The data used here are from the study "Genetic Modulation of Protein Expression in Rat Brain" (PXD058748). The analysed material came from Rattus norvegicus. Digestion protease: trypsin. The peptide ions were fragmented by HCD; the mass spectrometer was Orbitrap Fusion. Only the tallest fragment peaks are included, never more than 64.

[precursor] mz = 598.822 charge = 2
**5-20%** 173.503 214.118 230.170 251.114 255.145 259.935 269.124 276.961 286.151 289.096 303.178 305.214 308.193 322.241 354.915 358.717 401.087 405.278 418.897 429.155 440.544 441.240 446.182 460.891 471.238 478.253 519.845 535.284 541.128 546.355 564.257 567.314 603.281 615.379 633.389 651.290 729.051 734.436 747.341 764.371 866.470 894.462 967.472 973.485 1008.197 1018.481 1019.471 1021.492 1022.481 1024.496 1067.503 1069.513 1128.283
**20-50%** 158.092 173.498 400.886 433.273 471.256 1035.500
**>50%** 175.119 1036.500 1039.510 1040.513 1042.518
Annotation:
| m/z | ion |
|---|---|
| 158.092 | y1-NH3 |
| 175.119 | y1 |
| 286.151 | y2-NH3 |
| 303.178 | y2 |
| 305.214 | tag ion |
| 405.278 | a1 |
| 433.273 | b1 |
| 446.182 | y3-NH3 |
| 546.355 | b2 |
| 564.257 | y4 |
| 615.379 | b3-H2O |
| 633.389 | b3 |
| 651.290 | y5 |
| 734.436 | b4 |
| 747.341 | y6-NH3 |
| 764.371 | y6 |
| 866.470 | a5 |
| 894.462 | b5 |
Suggested sequence: [TMTpro]-QLSTC[Carbamidomethyl]QR 0.99
Formula: C42[13C]7H86N14[15N]2O16S | Cleavages seen: 6 of 6